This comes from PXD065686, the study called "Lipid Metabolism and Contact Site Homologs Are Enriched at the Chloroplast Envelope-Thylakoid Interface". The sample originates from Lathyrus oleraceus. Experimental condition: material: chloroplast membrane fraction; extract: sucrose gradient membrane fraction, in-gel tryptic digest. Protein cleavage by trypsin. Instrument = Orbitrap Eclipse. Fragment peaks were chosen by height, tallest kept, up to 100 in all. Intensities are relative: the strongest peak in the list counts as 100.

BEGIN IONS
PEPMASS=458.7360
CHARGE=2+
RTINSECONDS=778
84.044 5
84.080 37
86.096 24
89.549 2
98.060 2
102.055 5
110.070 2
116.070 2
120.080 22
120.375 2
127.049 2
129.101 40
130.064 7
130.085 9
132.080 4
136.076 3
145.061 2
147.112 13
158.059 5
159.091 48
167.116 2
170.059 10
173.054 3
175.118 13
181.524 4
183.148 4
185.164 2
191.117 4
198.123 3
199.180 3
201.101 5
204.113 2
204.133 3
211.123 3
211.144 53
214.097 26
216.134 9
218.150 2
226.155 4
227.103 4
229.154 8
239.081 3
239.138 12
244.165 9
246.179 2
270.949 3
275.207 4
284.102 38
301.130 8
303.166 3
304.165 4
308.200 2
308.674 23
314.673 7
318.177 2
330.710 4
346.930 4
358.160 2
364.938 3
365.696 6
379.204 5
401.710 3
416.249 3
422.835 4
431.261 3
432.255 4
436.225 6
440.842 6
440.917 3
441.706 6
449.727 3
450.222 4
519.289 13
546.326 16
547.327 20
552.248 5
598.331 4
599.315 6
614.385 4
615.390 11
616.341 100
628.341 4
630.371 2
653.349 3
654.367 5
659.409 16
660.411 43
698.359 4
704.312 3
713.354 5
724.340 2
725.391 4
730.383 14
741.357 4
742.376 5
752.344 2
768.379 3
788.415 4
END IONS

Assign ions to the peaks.
- y1, 175.118
- y2, 304.165
- y3, 432.255
- y4, 519.289
- y5, 616.341
- y5++, 308.674
- y6, 730.383
- y6++, 365.696
- b2, 301.130
- y5-H2O, 598.331
- y5-NH3, 599.315
- y6-NH3, 713.354
- b2-NH3, 284.102
- b6-H2O, 724.340
- precursor-H2O++, 449.727
- precursor-NH3++, 450.222
- imm. E-H2O, 84.044
- imm. K-NH3, 84.080
- imm. E, 102.055
- imm. W, 159.091

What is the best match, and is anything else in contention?
  WNPSKER	99%